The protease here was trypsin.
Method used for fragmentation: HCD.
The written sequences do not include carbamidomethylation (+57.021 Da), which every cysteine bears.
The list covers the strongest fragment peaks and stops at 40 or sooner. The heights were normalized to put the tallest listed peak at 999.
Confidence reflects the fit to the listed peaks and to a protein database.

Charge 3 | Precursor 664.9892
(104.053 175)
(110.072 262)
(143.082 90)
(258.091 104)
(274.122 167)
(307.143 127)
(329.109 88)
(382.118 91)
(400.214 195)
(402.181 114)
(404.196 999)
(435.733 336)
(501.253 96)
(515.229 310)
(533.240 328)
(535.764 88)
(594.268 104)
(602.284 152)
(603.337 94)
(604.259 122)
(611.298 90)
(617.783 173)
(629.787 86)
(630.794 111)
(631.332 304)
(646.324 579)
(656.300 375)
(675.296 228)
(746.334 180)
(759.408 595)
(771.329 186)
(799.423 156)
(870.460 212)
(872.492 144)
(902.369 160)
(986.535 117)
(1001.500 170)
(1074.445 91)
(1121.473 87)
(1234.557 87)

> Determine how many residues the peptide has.
18 residues.

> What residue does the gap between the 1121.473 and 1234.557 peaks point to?
Here the gap is 113.084, a match for leucine or isoleucine (L/I) with its residue mass of 113.084.

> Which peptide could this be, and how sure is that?
ICQMAAASSSNLLIEPCK
P(correct): 99%
Close rivals: none in contention

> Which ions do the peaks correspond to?
404.196 is y3, 759.408 is y6, 646.324 is y5, 533.240 is y4, 515.229 is y4-H2O, 675.296 is b6, 746.334 is b7, 104.053 is immonium M, 274.122 is b2, 872.492 is y7, 307.143 is y2, 604.259 is b5, 986.535 is y8, 402.181 is b3, 258.091 is internal-PC, 143.082 is internal-AA, 1234.557 is b12, 1121.473 is b11

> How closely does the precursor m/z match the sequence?
From the calculated m/z, 664.9899, an error of -1.0 ppm follows.

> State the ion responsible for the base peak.
Peak m/z 404.196 -> y3: the last 3 residues (PCK), charge 1+.